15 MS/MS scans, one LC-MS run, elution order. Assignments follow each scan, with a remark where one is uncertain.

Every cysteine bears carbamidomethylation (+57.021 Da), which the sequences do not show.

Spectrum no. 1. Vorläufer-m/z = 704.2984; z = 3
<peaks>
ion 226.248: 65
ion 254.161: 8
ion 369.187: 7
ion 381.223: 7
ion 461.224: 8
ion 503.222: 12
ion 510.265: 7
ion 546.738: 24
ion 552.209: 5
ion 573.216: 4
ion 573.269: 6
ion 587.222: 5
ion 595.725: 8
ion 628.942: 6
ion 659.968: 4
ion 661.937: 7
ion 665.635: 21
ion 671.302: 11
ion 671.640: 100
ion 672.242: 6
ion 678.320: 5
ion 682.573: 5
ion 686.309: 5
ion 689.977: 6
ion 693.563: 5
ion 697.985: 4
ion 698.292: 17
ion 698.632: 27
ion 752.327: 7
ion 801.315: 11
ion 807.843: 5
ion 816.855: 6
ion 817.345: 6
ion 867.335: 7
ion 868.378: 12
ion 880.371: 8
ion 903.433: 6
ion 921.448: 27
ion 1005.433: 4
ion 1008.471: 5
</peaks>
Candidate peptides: {"RPDTES[Phospho]AEHSPAQDEPHK": "weak, 50%", "RPDT[Phospho]ESAEHSPAQDEPHK": "weak, 40%"}
Too few site-determining ions to place the modification firmly.
What each peak is, taking the likeliest candidate:
mz,ion
254.161,b2
369.187,b3
381.223,y3
461.224,y8^2
503.222,b9-H3PO4^2
510.265,y4
546.738,b10-H3PO4^2
552.209,b9^2
573.269,y10^2
595.725,b10^2
671.640,precursor-H3PO4^3
698.292,precursor-H2O^3
698.632,precursor-H2O^3 iso1
752.327,b14-H3PO4^2
801.315,b14^2
816.855,b15-H3PO4^2
868.378,b8-H3PO4
880.371,y16-H3PO4^2
903.433,y8-H2O
921.448,y8
1005.433,b9-H3PO4
1008.471,y9

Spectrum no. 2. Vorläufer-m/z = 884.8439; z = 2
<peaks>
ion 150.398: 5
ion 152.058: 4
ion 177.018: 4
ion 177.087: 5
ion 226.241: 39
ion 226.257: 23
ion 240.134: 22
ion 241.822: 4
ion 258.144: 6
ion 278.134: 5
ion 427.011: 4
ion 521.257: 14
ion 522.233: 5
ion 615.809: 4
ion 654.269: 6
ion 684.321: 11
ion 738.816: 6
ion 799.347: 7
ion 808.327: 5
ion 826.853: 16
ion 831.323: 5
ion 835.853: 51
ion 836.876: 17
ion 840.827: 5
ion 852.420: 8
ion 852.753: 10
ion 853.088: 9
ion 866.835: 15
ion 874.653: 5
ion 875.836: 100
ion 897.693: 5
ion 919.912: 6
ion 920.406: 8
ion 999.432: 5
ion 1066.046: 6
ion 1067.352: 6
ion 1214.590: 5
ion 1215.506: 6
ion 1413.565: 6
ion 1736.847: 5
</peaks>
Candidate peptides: {"EKS[Phospho]ESEAEDYKDTSA": "strong, 90%", "EKSES[Phospho]EAEDYKDTSA": "very weak, 10%"}
Too few site-determining ions to place the modification firmly.
Modified residues: phosphorylation on S3; Monoisotopic mass: 1767.6724 Da; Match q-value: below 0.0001
What each peak is, taking the likeliest candidate:
mz,ion
177.087,y2
240.134,b2-H2O
258.144,b2
278.134,y3
521.257,y5
684.321,y6
799.347,y7
831.323,b14-H2O^2
835.853,precursor-H3PO4^2
875.836,precursor-H2O^2
999.432,y9
1067.352,b9-H2O
1215.506,y11
1413.565,y13-H3PO4

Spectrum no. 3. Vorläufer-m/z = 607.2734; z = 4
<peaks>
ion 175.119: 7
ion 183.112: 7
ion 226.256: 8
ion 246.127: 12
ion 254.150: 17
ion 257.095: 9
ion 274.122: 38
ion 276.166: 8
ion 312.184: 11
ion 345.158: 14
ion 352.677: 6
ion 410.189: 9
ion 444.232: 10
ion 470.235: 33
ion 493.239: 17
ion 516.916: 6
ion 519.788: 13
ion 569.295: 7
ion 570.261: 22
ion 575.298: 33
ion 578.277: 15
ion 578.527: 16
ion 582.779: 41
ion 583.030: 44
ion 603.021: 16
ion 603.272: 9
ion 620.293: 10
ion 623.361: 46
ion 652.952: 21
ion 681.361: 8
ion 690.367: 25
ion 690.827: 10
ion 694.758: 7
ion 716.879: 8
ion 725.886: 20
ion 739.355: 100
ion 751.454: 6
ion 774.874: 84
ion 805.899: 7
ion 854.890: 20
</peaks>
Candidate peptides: {"RSPEPHDS[Phospho]SEADSAEKPTHIR": "weak, 45%", "RSPEPHDSS[Phospho]EADSAEKPTHIR": "weak, 45%"}
Too few site-determining ions to place the modification firmly.
What each peak is, taking the likeliest candidate:
mz,ion
175.119,y1
312.184,y5^2
352.677,b6^2
410.189,b7^2
470.235,b4
519.788,y9^2
582.779,precursor-H3PO4^4
583.030,precursor-H3PO4^4 iso1
603.021,precursor-NH3^4
603.272,precursor-NH3^4 iso1
623.361,y5
652.952,y17^3
694.758,b12^2
751.454,y6

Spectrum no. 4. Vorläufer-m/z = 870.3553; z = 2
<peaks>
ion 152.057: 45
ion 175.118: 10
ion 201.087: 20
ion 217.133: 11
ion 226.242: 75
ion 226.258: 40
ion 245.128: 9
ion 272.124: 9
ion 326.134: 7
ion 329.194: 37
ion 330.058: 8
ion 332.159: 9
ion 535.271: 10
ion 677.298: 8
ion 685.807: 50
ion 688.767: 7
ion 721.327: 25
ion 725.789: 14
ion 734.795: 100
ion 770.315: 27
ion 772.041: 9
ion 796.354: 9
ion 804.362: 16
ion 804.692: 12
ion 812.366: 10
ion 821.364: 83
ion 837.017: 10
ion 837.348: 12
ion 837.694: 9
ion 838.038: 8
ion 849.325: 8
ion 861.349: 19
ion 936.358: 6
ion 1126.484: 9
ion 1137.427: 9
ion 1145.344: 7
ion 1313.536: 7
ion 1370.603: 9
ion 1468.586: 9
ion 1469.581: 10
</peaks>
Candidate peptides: {"AEAPFSSNSSEHS[Phospho]PGR": "strong, 95%"}
Modified residues: phosphorylation on S13; Monoisotopic mass: 1738.6948 Da
What each peak is:
mz,ion
175.118,y1
201.087,b2
217.133,internal PF-CO
245.128,internal PF
272.124,b3
329.194,y3
332.159,internal PFS
535.271,y5-H3PO4
685.807,y13-H3PO4^2
721.327,y14-H3PO4^2
725.789,y13-H2O^2
734.795,y13^2
770.315,y14^2
821.364,precursor-H3PO4^2
849.325,y7
861.349,precursor-H2O^2
936.358,y8
1126.484,y11-H3PO4
1137.427,y10
1313.536,b13-H3PO4
1370.603,y13-H3PO4
1468.586,y13
1469.581,y13 iso1

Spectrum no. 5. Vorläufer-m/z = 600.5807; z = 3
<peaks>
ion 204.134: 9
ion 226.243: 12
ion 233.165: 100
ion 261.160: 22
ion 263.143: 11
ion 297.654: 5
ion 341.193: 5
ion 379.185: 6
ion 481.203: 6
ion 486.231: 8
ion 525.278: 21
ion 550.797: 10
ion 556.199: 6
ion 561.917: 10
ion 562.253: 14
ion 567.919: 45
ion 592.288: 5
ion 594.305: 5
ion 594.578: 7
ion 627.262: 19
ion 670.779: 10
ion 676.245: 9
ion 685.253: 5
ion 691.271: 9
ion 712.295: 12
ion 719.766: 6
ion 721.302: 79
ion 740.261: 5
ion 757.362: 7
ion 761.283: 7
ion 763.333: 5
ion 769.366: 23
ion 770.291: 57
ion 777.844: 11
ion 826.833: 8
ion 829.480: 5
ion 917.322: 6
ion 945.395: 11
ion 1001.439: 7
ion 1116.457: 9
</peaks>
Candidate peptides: {"FITSHDDEYS[Phospho]PSHGK": "very strong, 99%"}
Modified residues: phosphorylation on S10; Monoisotopic mass: 1798.7200 Da; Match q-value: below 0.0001
What each peak is:
mz,ion
204.134,y2
233.165,a2
261.160,b2
263.143,y5^2
297.654,y6-H3PO4^2
341.193,y3
379.185,y7-H3PO4^2
525.278,y5
567.919,precursor-H3PO4^3
594.305,y6-H3PO4
594.578,precursor-H2O^3
627.262,y11-H3PO4^2
670.779,y12-H3PO4^2
676.245,y11^2
719.766,y12^2
721.302,y13-H3PO4^2
757.362,y7-H3PO4
761.283,y13-H2O^2
770.291,y13^2
777.844,y14-H3PO4^2
826.833,y14^2
945.395,b8
1001.439,y9-H3PO4
1116.457,y10-H3PO4

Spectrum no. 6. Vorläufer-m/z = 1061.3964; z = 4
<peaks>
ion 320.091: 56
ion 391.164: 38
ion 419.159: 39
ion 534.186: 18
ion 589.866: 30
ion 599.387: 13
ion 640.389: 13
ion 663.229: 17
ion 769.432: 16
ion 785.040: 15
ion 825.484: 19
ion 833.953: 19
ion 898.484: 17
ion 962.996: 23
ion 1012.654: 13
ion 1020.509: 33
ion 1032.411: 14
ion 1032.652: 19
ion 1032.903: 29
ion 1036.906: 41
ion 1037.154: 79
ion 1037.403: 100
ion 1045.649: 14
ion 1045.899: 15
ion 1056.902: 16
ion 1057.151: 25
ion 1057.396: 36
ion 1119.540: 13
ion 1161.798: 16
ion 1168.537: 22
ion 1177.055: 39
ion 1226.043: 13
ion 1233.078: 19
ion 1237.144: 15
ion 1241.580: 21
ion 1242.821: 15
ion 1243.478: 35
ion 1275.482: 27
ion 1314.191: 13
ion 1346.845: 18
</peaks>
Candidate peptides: {"GM[Oxidation]DVDEDDS[Phospho]DDDEEEDS[Phospho]EDEEEEETPKKPEPINKK": "very strong, 99%"}
Modified residues: oxidation on M2, phosphorylation on S9 and phosphorylation on S17; Monoisotopic mass: 4241.5564 Da; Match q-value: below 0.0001
What each peak is:
mz,ion
320.091,b3
391.164,a4
419.159,b4
534.186,b5
589.866,y10^2
599.387,y5
640.389,y11^2
663.229,b6
769.432,y13^2
825.484,y7
833.953,y14^2
962.996,y16^2
1020.509,y17^2
1036.906,precursor-H3PO4^4
1037.154,precursor-H3PO4^4 iso1
1037.403,precursor-H3PO4^4 iso2
1056.902,precursor-H2O^4
1057.151,precursor-H2O^4 iso1
1057.396,precursor-H2O^4 iso2
1119.540,y19-H3PO4^2
1168.537,y19^2
1177.055,y20-H3PO4^2
1226.043,y20^2
1241.580,y21-H3PO4^2
1275.482,y31^3
1346.845,y33^3

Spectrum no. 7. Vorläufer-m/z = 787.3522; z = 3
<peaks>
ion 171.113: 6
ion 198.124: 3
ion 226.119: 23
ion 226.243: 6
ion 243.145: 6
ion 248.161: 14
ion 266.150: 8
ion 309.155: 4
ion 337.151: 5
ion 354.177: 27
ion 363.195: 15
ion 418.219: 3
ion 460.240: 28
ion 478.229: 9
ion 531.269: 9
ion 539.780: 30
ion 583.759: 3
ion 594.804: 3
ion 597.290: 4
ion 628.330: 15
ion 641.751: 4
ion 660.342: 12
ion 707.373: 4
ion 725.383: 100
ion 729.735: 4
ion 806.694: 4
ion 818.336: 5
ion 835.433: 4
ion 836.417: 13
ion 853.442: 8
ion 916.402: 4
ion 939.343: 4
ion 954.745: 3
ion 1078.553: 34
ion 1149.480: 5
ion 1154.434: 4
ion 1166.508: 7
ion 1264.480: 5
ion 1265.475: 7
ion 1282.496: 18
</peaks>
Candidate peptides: {"GISS[Phospho]PTSNDTNQPQQPPAPDTK": "weak, 60%", "GIS[Phospho]SPTSNDTNQPQQPPAPDTK": "very weak, 10%", "GISSPTS[Phospho]NDTNQPQQPPAPDTK": "very weak, 10%"}
Too few site-determining ions to place the modification firmly.
What each peak is, taking the likeliest candidate:
mz,ion
171.113,b2
198.124,internal QP-CO
226.119,internal QP
248.161,y2
266.150,internal PPA
354.177,internal QPQ
363.195,y7^2
418.219,y8-H2O^2
460.240,y4
478.229,internal PPAPD
539.780,y10^2
594.804,y11-H2O^2
628.330,y6
707.373,y7-H2O
725.383,y7
835.433,y8-H2O
836.417,y8-NH3
853.442,y8
939.343,b9
1078.553,y10
1154.434,b11
1264.480,b12-H2O
1265.475,b12-NH3
1282.496,b12

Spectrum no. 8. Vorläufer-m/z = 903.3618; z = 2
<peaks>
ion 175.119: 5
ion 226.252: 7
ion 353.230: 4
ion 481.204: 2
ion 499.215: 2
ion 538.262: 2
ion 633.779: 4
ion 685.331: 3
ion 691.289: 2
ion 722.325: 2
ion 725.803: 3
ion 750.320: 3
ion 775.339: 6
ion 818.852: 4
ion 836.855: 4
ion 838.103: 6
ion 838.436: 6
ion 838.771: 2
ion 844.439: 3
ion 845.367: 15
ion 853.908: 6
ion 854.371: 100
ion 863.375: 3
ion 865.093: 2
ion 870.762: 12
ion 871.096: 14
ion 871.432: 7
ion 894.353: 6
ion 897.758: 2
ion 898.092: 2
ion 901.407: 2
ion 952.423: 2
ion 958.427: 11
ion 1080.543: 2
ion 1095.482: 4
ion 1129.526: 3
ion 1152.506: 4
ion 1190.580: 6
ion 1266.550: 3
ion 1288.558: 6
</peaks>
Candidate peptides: {"ASVS[Phospho]DNGHGSEFSFER": "very strong, 99%"}
Modified residues: phosphorylation on S4; Monoisotopic mass: 1804.7054 Da; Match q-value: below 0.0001
What each peak is:
mz,ion
175.119,y1
538.262,y4
633.779,y11^2
685.331,y5
691.289,y12^2
725.803,y13-H3PO4^2
750.320,b8-H3PO4
775.339,y14-H3PO4^2
818.852,y15-H3PO4^2
854.371,precursor-H3PO4^2
894.353,precursor-H2O^2
901.407,y7
958.427,y8
1095.482,y9
1152.506,y10
1266.550,y11

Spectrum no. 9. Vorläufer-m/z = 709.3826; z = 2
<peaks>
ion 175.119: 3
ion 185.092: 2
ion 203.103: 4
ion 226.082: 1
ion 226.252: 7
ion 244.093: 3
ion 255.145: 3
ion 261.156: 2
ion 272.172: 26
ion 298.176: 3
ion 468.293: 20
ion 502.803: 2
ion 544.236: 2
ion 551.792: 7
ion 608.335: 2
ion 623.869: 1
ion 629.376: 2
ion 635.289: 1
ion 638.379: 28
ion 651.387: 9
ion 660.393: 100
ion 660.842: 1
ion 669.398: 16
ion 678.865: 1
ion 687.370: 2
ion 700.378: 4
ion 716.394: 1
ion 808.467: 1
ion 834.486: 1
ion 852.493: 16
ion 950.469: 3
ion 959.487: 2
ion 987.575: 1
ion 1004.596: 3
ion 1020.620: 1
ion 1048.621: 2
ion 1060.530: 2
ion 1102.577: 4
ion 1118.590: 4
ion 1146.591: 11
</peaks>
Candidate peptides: {"TTIPIRTS[Phospho]PVPR": "very strong, 98%"}
Modified residues: phosphorylation on S8; Monoisotopic mass: 1416.7490 Da; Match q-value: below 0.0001
What each peak is:
mz,ion
175.119,y1
185.092,b2-H2O
203.103,b2
255.145,y2-NH3
272.172,y2
298.176,b3-H2O
468.293,y4
502.803,y9-H3PO4^2
551.792,y9^2
608.335,y10^2
635.289,y5
660.393,precursor-H3PO4^2
700.378,precursor-H2O^2
852.493,b8-H3PO4
950.469,b8
1004.596,y9-H3PO4
1048.621,b10-H3PO4
1102.577,y9
1118.590,a10
1146.591,b10

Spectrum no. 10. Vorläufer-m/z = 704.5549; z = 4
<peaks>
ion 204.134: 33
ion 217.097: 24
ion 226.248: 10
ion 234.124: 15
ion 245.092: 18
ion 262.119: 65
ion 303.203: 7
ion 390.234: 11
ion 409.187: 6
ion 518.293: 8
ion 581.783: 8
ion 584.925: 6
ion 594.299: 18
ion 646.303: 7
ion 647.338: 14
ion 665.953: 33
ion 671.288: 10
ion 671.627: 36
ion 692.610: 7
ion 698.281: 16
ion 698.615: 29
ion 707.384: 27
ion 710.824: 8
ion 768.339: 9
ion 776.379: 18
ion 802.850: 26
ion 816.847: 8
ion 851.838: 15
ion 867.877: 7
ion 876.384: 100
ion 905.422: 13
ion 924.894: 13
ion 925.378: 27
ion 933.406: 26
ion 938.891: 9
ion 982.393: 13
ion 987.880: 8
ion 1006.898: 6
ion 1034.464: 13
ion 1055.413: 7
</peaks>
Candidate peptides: {"AHGTAVGLPS[Phospho]EDDM[Oxidation]GNSEVGHNALGAGR": "very weak, 25%", "AHGTAVGLPSEDDM[Oxidation]GNS[Phospho]EVGHNALGAGR": "very weak, 20%"}
Too few site-determining ions to place the modification firmly.
What each peak is, taking the likeliest candidate:
mz,ion
594.299,b7
707.384,b8
933.406,b19-H3PO4^2
982.393,b19^2

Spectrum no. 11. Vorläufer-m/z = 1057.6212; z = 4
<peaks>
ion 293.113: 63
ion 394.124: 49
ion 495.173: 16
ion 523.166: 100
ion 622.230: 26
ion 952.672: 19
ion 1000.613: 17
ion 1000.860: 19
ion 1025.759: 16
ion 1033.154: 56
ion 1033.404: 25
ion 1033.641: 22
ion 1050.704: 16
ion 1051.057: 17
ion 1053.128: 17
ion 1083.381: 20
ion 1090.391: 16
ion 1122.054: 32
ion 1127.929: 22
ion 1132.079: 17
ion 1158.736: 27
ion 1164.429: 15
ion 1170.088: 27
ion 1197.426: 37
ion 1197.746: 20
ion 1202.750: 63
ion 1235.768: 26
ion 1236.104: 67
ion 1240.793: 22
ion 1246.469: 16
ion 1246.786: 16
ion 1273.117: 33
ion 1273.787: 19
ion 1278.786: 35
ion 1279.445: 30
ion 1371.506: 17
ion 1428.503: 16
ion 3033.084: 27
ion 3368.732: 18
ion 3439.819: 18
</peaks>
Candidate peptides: {"DDYEVNEDYDDDGY[Phospho]DEHNHPEMDSDEEDDNVEQR": "very weak, 25%", "DDYEVNEDY[Phospho]DDDGYDEHNHPEMDSDEEDDNVEQR": "very weak, 25%", "DDYEVNEDYDDDGYDEHNHPEMDS[Phospho]DEEDDNVEQR": "very weak, 5%"}
Too few site-determining ions to place the modification firmly.
What each peak is, taking the likeliest candidate:
mz,ion
394.124,b3
495.173,a4
523.166,b4
622.230,b5
1053.128,precursor-H2O^4
1083.381,y26^3
1202.750,y29^3
1235.768,y30^3
1236.104,y30^3 iso1
1278.786,y31^3
1371.506,y33^3

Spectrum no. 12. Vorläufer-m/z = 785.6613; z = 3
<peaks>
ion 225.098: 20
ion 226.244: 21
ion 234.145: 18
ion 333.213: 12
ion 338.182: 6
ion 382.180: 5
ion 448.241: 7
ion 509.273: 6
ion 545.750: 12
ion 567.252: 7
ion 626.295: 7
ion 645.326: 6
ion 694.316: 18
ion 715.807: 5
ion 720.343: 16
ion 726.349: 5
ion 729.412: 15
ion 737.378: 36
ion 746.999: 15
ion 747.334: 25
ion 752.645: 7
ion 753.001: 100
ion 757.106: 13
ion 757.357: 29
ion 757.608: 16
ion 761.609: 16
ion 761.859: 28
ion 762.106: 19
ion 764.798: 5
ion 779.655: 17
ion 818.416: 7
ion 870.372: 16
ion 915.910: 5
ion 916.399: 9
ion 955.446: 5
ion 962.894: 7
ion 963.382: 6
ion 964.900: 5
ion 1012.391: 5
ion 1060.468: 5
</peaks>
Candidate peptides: {"HSINDSFS[Phospho]PAEGHS[Phospho]PALDVSK": "moderate, 80%", "HSINDS[Phospho]FSPAEGHS[Phospho]PALDVSK": "very weak, 20%"}
Too few site-determining ions to place the modification firmly.
What each peak is, taking the likeliest candidate:
mz,ion
225.098,b2
234.145,y2
333.213,y3
338.182,b3
448.241,y4
545.750,y10^2
567.252,b5
645.326,y13-H3PO4^2
694.316,y13^2
729.412,y7
753.001,precursor-H3PO4^3
764.798,b14-H3PO4^2
779.655,precursor-H2O^3
870.372,b8-H3PO4
962.894,b18-H3PO4^2
1060.468,y20-H3PO4^2

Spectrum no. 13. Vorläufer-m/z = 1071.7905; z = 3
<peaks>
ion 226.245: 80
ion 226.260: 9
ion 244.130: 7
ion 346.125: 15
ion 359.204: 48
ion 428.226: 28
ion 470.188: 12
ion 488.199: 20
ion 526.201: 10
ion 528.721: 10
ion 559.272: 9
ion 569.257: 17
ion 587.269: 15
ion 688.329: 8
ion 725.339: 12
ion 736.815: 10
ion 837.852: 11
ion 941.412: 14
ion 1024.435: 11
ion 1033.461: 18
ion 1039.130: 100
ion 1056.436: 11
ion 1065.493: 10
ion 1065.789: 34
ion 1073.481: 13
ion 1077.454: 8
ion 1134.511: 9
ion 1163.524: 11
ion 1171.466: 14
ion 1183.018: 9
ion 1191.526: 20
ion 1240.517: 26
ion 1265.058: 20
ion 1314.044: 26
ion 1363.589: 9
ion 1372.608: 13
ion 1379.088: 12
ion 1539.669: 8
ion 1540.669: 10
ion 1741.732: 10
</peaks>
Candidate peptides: {"AATEDVFGGPDHNIDSDTSLDDSEAKS[Phospho]PSR": "strong, 90%"}
Modified residues: phosphorylation on S27; Monoisotopic mass: 3212.3419 Da; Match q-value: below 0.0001
What each peak is:
mz,ion
244.130,b3
346.125,internal TED
359.204,y3
428.226,y4-H3PO4
470.188,b5-H2O
488.199,b5
526.201,y4
528.721,y9^2
559.272,a6
569.257,b6-H2O
587.269,b6
725.339,y6
736.815,y13^2
837.852,y15^2
941.412,y8
1024.435,y28^3
1039.130,precursor-H3PO4^3
1056.436,y9
1065.789,precursor-H2O^3
1073.481,y10-H3PO4
1077.454,y19^2
1134.511,y21-H3PO4^2
1171.466,y10
1191.526,y23-H3PO4^2
1240.517,y23^2
1265.058,y24-H3PO4^2
1314.044,y24^2
1363.589,y25^2
1379.088,b27-H3PO4^2
1539.669,b15
1540.669,b15 iso1
1741.732,b17

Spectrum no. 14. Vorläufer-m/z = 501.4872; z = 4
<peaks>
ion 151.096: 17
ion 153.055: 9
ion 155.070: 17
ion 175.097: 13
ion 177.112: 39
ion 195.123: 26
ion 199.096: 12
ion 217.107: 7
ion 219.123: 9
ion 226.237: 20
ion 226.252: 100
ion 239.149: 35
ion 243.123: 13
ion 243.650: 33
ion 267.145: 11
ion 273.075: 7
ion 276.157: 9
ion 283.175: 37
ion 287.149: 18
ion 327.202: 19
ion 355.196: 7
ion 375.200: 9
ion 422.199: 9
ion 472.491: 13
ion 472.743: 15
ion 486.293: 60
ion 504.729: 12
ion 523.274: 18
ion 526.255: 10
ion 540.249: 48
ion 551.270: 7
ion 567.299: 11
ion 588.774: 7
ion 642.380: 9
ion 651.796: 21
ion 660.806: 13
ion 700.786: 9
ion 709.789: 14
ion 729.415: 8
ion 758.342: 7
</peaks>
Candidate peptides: {"S[Phospho]HHHFHVGSAPSGVPLEK": "weak, 60%", "SHHHFHVGS[Phospho]APSGVPLEK": "very weak, 30%"}
Too few site-determining ions to place the modification firmly.
What each peak is, taking the likeliest candidate:
mz,ion
195.123,y3^2
243.650,y4^2
276.157,y2
486.293,y4
504.729,b9-H3PO4^2
540.249,b10-H3PO4^2
588.774,b11-H3PO4^2
642.380,y6
660.806,b13-H3PO4^2
700.786,b13-H2O^2
709.789,b13^2
729.415,y7

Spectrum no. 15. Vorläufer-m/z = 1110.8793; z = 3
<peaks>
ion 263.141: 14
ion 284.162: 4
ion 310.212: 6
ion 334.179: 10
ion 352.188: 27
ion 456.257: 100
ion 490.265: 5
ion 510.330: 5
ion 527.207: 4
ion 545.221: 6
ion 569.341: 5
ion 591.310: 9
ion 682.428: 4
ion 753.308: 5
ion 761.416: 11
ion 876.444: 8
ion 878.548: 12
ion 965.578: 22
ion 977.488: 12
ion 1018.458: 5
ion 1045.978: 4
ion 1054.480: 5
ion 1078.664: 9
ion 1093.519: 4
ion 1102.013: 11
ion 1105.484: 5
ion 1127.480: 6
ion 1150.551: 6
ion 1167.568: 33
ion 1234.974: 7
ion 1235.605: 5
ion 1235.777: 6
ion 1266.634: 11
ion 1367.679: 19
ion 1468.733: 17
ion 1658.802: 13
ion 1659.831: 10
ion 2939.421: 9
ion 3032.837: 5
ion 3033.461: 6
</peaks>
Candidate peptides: {"S[Phospho]QSGPVDATTSSSPLSDSPSGNLISPVLIPPSR": "very weak, 15%", "SQSGPVDATTSSSPLSDS[Phospho]PSGNLISPVLIPPSR": "very weak, 10%", "SQSGPVDATTSSS[Phospho]PLSDSPSGNLISPVLIPPSR": "very weak, 10%", "SQS[Phospho]GPVDATTSSSPLSDSPSGNLISPVLIPPSR": "very weak, 5%"}
Too few site-determining ions to place the modification firmly.
What each peak is, taking the likeliest candidate:
mz,ion
284.162,internal SPV
310.212,internal PVL
456.257,y4
569.341,y5
682.428,y6
878.548,y8
965.578,y9
1078.664,y10

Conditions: Biological source: Arabidopsis thaliana. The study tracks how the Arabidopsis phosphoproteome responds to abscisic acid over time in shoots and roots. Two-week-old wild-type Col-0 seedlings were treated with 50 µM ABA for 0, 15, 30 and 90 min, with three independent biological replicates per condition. Recorded for this sample: strain: Col-0; genotype: wild type; material: root; treatment: abscisic acid (ABA); dose: 50 µM; time: 0 min; extract: phosphopeptide enrichment (HAMMOC). Digested with trypsin. Instrument and fragmentation method: Q Exactive, HCD.